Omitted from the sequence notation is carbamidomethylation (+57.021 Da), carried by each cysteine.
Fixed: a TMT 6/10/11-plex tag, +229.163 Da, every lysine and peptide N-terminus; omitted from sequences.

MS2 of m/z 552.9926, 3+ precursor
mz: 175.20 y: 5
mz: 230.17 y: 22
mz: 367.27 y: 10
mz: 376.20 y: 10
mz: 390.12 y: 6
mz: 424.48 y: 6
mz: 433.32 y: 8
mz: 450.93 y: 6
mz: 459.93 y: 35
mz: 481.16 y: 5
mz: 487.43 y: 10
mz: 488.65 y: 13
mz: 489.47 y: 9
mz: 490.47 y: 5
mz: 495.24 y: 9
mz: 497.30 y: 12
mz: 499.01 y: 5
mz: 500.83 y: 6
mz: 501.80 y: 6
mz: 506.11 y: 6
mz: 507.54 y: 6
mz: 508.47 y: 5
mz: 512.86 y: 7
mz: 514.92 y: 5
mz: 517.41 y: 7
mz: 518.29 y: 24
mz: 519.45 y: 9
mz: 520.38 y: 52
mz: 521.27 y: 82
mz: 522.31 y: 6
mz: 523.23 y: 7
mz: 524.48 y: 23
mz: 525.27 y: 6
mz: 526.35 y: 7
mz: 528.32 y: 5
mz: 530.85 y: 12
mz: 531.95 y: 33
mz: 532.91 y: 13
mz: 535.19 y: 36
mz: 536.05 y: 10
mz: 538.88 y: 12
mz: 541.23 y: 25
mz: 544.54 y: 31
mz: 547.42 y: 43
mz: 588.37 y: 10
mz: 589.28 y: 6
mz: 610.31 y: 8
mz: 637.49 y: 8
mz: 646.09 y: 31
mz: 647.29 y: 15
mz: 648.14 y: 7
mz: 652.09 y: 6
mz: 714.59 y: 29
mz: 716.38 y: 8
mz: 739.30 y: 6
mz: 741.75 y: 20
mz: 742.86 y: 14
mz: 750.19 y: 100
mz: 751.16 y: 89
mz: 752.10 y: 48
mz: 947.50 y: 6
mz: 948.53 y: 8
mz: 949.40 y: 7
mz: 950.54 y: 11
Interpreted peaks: b1 at 367.27, y1 at 376.20, y3^2+ at 424.48, y4^2+ at 459.93, b2 at 481.16, y5^2+ at 524.48, prec-18^3+ at 547.42, b3 at 610.31, y7^2+ at 646.09, b4 at 739.30
Top candidate: HNEEANKK
Posterior probability: 90%
Calculated monoisotopic mass: 1655.9564 Da | Error: -0.2 ppm | Matched intensity: 16% | Cleavages seen: 6 of 7 | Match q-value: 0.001 | Taxon: Homo sapiens | Precursor neutral mass: 1655.956 Da | Residues whose order the peaks leave open: N6-K7

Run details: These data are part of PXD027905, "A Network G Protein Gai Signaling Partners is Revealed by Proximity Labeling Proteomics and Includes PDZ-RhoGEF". The sample comes from Homo sapiens. The study used BioID2 proximity labeling in intact cells to find proteins that selectively interact with the GTP-bound (active) form of Gαi1. Biotinylated proteins from cells expressing BioID2-tagged Gαi1 constructs, including a constitutively active mutant, were compared by TMT 10-plex quantitative proteomics. All conditions are multiplexed in one pooled, fractionated sample. Proteolysis was carried out with trypsin. The instrument was Orbitrap Fusion, and the fragmentation method was CID. Fragment tolerance: 0.5 m/z.